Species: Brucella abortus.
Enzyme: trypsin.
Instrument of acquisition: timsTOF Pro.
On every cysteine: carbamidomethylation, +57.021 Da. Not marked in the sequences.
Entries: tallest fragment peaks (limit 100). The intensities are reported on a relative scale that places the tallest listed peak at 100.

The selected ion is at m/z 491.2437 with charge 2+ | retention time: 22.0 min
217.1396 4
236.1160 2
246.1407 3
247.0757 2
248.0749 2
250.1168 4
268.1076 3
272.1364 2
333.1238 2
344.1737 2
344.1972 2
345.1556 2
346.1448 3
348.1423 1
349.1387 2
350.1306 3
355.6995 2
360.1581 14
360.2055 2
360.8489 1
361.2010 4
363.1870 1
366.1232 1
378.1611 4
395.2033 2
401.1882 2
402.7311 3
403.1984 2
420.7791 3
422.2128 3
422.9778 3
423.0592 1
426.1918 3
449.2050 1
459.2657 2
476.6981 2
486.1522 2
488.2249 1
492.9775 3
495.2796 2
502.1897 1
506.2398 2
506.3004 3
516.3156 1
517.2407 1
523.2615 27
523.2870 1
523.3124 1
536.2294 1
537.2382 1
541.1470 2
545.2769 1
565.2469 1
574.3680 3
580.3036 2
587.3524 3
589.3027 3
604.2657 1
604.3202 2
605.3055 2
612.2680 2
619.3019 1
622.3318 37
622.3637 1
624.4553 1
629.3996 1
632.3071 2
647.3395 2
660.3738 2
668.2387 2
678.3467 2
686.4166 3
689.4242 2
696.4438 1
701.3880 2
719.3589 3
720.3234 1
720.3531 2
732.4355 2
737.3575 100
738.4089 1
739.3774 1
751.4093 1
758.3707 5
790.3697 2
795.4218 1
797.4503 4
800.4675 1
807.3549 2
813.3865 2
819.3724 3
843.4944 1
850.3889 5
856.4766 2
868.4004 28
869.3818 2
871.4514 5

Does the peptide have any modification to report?
No reportable modification.

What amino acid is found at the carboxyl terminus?
The residue is arginine (R).

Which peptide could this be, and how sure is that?
1) LMDVYANR [99%]

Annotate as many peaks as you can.
| m/z | ion |
|---|---|
| 737.36 | y(6) |
| 622.33 | y(5) |
| 868.40 | y(7) |
| 523.26 | y(4) |
| 360.16 | b(3) |
| 850.39 | y(7)-H2O |
| 217.14 | a(2) |
| 426.19 | y(7)-NH3(2+) |
| 346.14 | int. MDV |
| 247.08 | int. MD |
| 272.14 | y(2)-NH3 |
| 605.31 | y(5)-NH3 |
| 506.24 | y(4)-NH3 |
| 449.21 | int. DVYA |
| 720.32 | y(6)-NH3 |

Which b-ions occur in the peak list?
b3.

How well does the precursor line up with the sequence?
Theory gives m/z 491.2448; the error is then -2.1 ppm.

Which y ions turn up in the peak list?
y4, y5, y6 and y7.

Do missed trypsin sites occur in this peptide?
No site was missed.